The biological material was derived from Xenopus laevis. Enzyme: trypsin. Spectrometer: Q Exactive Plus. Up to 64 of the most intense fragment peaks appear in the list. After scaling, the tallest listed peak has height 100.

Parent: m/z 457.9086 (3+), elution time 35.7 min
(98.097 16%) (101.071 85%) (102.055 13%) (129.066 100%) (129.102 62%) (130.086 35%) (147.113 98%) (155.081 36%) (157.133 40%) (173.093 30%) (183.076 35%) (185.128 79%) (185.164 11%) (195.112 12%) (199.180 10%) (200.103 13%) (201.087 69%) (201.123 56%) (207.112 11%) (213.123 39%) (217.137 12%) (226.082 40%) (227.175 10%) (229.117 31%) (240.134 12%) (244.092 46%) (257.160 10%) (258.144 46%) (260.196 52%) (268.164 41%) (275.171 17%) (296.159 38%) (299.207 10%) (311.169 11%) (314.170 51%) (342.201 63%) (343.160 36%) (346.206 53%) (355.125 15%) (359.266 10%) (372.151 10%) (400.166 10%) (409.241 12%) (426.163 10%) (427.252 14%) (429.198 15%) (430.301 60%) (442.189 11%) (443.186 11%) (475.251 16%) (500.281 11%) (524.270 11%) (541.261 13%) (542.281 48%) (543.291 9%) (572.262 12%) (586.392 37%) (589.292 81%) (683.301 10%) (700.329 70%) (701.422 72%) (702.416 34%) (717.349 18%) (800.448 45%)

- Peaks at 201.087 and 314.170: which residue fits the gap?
  gap=113.083; residue=leucine or isoleucine (L/I); residue mass=113.084

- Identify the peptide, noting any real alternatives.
  EAILDIQNEAQK (0.99)

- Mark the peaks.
  - immonium Q, 101.07
- a1, 102.06
- y1-H2O, 129.10
- y1-NH3, 130.09
- y1, 147.11
- a2, 173.09
- b2-H2O, 183.08
- b2, 201.09
- y2-H2O, 257.16
- y2-NH3, 258.14
- y2, 275.17
- b3-H2O, 296.16
- b3, 314.17
- internal ILD, 342.20
- y3, 346.21
- internal QNE, 372.15
- b4-H2O, 409.24
- b4, 427.25
- internal QNEA, 443.19
- y4, 475.25
- b5-H2O, 524.27
- b5, 542.28
- y5-NH3, 572.26
- y5, 589.29
- y6-NH3, 700.33
- y6, 717.35

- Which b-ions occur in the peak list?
  b2, b3, b4 and b5.

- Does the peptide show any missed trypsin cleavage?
  Zero.

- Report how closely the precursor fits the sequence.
  Expected m/z 457.9087; deviation -0.1 ppm.